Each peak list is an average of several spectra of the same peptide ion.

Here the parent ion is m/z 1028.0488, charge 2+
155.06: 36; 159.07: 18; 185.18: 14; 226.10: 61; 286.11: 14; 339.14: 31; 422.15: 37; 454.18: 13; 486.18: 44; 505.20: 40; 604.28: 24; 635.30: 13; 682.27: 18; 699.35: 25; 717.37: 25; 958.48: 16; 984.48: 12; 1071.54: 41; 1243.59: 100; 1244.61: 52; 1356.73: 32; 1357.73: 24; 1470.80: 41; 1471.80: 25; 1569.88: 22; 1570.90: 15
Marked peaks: y(4)+ 505.20, y(5)+ 604.28, y(6)+ 717.37, y(8)+ 958.48, y(9)+ 1071.54, y(11)+ 1243.59, y(12)+ 1356.73, y(13)+ 1470.80, y(14)+ 1569.88, b(2)+ 155.06, b(3)+ 226.10, b(4)+ 339.14, b(5)+ 486.18, b(7)+ 699.35, b(10)+ 984.48, b(7)-NH3+ 682.27, y(11)+ 13C 1244.61, y(12)+ 13C 1357.73, y(13)+ 13C 1471.80, y(14)+ 13C 1570.90
Peptide: PGALM(ox)VNIGDLLQLVTNDR
Chance of being right: 0.99
Mods: oxidation on M5
Calculated monoisotopic mass: 2054.0830 Da
Explained intensity: 86%
Species: Zea mays
Residues whose order the peaks leave open: P1-G2, G9-D10, L12-Q13, T16-R19

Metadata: Sampled organism(s): Zea mays. Fragmentation technique: HCD. Low-resolution MS/MS; allow 0.5 m/z on fragment masses.